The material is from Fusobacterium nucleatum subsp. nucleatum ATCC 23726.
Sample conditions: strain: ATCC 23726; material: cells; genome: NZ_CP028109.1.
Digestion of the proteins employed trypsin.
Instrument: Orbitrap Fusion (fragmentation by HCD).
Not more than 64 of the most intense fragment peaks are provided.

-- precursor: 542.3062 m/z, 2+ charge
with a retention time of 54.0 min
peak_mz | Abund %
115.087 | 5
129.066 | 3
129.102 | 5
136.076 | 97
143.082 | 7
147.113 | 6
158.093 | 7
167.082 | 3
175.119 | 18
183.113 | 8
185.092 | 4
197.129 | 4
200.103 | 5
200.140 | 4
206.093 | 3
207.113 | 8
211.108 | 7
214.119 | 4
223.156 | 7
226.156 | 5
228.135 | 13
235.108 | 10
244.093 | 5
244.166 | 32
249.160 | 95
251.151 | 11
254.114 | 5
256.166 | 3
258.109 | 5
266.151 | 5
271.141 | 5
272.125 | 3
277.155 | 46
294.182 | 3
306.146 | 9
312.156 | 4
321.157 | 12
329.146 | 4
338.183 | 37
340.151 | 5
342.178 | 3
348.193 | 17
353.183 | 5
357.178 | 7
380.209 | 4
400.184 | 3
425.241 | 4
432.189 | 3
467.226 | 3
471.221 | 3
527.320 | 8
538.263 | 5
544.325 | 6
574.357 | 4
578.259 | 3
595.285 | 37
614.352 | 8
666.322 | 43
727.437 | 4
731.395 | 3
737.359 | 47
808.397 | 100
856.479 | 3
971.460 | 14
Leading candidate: LNELSPSVPK [90%]
Precursor mass error: +0.6 ppm; Explained intensity: 13%; Source protein: Large ribosomal subunit protein uL15 (rplO, Q8RIH5); Position in protein: 3-12; Precursor neutral mass: 1082.598 Da; Residues whose order the peaks leave open: L1-N2, P6-V8
Annotation: 129.10 = y1-18 | 147.11 = y1 | 200.14 = a2 | 211.11 = b2-17 | 226.16 = y2-18 | 228.14 = b2 | 244.17 = y2 | 340.15 = b3-17 | 357.18 = b3 | 527.32 = y5 | 614.35 = y6 | 727.44 = y7 | 856.48 = y8
Another precursor seems to contribute: LYAAAGAEYR, charge 2, m/z 542.78; its peaks: 175.12 = y1 | 277.16 = b2 | 338.18 = y2 | 348.19 = b3 | 467.23 = y3 | 538.26 = y4 | 595.29 = y5 | 666.32 = y6 | 737.36 = y7 | 808.40 = y8 | 971.46 = y9